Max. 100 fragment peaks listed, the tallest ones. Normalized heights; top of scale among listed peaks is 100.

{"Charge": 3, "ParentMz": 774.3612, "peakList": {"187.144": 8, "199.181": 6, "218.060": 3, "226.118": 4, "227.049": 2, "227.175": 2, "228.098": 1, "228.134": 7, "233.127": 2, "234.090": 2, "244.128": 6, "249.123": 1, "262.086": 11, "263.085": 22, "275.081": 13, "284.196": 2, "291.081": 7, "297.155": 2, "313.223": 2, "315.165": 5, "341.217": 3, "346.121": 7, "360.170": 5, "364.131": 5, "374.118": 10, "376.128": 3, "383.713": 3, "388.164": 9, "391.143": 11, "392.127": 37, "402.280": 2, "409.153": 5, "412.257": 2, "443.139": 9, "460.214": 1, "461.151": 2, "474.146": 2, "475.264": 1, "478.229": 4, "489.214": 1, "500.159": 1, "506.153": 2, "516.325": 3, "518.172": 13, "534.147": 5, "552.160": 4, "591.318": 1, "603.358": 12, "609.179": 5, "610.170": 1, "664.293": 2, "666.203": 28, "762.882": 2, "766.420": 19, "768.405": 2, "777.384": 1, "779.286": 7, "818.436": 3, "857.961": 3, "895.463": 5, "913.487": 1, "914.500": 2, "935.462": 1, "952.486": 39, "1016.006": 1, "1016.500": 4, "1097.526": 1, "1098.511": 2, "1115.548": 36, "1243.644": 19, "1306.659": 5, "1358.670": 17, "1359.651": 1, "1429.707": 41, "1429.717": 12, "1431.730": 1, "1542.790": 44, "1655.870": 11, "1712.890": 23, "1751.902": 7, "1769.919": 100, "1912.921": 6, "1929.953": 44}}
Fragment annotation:
* 402.280 = y3 +RVK
* 516.325 = y4 +N
* 603.358 = y5 +S
* 766.420 = y6 +Y
* 383.713 = y6²⁺
* 895.463 = y7 +E
* 952.486 = y8 +G
* 1115.548 = y9 +Y
* 1243.644 = y10 +K
* 1358.670 = y11 +D
* 1429.707 = y12 +A
* 1542.790 = y13 +I
* 1655.870 = y14 +L
* 1712.890 = y15 +G
* 1769.919 = y16 +G
* 1929.953 = y17 +C(cam)
* 1016.006 = y18²⁺ +T
* 291.081 = b2 +C(pyrocam)F
* 392.127 = b3 +T
* 552.160 = b4 +C(cam)
* 609.179 = b5 +G
* 666.203 = b6 +G
* 779.286 = b7 +L
* 935.462 = y8-NH3
* 1751.902 = y16-H2O
* 1912.921 = y17-NH3
* 374.118 = b3-H2O
* 534.147 = b4-H2O
* 263.085 = a2
* 364.131 = a3
* 199.181 = internal LI-CO
* 218.060 = internal C(cam)G
* 227.175 = internal LI
* 228.134 = internal GGL
* 234.090 = internal TC(cam)-CO
* 244.128 = internal DK
* 249.123 = internal FT
* 262.086 = internal TC(cam)
* 275.081 = internal C(cam)GG
* 284.196 = internal GLI
* 315.165 = internal ADK
* 341.217 = internal GGLI
* 376.128 = internal TC(cam)GG
* 388.164 = internal C(cam)GGL
* 391.143 = internal FTC(cam)-H2O
* 409.153 = internal FTC(cam)
* 478.229 = internal ADKY
Call: C(pyrocam)FTC(cam)GGLIADKYGEYSNRVK [more likely than not, 75%]; alternatively other [less likely, 25%]
Neutral mass: 2320.062 Da

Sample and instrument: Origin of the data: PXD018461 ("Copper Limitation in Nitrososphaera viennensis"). Material from Nitrososphaera viennensis EN76 was analysed. For digestion, trypsin was used. The instrument was Q Exactive Plus. Fragment m/z values are singly charged equivalents where a charge could be assigned, and as recorded otherwise.